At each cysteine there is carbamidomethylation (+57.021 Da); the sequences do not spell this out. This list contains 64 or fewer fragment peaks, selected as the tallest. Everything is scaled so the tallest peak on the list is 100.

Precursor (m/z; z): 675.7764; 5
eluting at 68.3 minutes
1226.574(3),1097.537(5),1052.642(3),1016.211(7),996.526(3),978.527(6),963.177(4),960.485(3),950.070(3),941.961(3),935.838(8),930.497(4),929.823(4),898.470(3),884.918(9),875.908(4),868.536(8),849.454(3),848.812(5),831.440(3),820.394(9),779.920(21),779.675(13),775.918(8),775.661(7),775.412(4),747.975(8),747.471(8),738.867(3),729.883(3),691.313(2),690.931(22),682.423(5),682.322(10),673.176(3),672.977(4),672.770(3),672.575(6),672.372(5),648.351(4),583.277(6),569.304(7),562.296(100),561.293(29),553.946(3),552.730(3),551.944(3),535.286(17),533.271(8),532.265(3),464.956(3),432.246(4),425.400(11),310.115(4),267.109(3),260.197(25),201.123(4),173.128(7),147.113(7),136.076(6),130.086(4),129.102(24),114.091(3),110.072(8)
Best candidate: KTVLQLSLRILDILEYIHEHEYVHGDIK [firm, 99%]
Modifications: none
Formula: C155H248N40O44
Taxon: Homo sapiens
Observed mass: 3373.846 Da
Interpreted peaks:
147.11	y1
260.20	y2
432.25	y4
569.30	y5
831.44	y7
960.49	y8
1097.54	y9
1226.57	y10
682.32	y11++
738.87	y12++
820.39	y13++
884.92	y14++
935.84	y23+++
978.53	y24+++
1016.21	y25+++
690.93	b12++
747.47	b13++
868.54	b15++
950.07	b16++
848.81	b21+++
129.10	y1-H2O
130.09	y1-NH3
875.91	y14-H2O++
682.42	b12-NH3++
672.37	prec-NH3^5
310.12	int(HGD)
110.07	imm. H
136.08	imm. Y
672.58	prec-NH3^5 isotope
672.77	prec-NH3^5 2nd isotope
747.98	b13++ isotope

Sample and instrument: The sample was sourced from Homo sapiens. Peptides were produced with trypsin as the protease. Fragmentation: HCD.